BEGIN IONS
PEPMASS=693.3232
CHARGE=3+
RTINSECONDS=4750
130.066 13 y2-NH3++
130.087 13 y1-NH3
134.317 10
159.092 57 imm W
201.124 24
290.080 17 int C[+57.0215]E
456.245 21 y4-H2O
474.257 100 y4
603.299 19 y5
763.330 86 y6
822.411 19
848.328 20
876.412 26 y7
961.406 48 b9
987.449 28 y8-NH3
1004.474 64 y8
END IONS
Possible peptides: {"IGGSEEMAWLQIC[+57.0215]EPTEK": "90%"}
Calculated mass: 2076.9496 Da
Error: -0.9 ppm
Matched intensity: 87%
Organism: Mus musculus
Residues the ladder does not order: I1-W9, P15-K18

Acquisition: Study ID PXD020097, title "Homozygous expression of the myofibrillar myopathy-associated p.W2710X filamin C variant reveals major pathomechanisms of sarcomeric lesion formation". The sample was taken from Mus musculus. Experimental condition: material: soleus muscle fiber sarcoplasm, laser-microdissected; extract: tryptic digest. Enzymatic digestion was performed using trypsin. Tandem mass spectra were obtained on Q Exactive.